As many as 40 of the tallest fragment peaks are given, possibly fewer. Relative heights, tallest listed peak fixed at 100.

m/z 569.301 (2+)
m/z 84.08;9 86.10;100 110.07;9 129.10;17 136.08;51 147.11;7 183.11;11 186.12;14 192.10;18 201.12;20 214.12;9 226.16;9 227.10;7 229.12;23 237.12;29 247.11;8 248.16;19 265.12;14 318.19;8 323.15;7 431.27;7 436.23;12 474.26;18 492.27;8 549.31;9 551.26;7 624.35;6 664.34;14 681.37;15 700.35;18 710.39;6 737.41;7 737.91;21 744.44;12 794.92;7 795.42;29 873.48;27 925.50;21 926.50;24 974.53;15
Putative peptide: YTEAEILYK(+8.01)
ID confidence: 99%
Modified residues: a heavy SILAC label on K9; Calculated monoisotopic mass: 1136.5845 Da; Share of listed intensity explained: 40%; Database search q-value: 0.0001; Protein match: Kinesin light chain (Klc, P46824); Location: 370-378; Precursor neutral mass: 1136.587 Da
Ion assignments: 318.19 is y(2) +YK(+8.01) | 431.27 is y(3) +L | 744.44 is y(6) +AEI | 873.48 is y(7) +E | 974.53 is y(8) +T | 265.12 is b(2) +YT | 247.11 is b(2)-H2O | 237.12 is a(2) | 86.10 is imm(L/I) | 136.08 is imm(Y)

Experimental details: Taxon: Drosophila melanogaster. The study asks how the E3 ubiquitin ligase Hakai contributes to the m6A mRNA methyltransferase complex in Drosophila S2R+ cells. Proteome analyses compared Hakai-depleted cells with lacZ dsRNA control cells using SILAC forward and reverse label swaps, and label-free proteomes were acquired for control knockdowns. Recorded for this sample: strain: S2R+; material: cells; silac mix: Hakai knockdown (heavy) vs lacZ control knockdown (light), forward. Enzyme: trypsin. Mass spectrometer: Q Exactive Plus. Fragmentation method: HCD.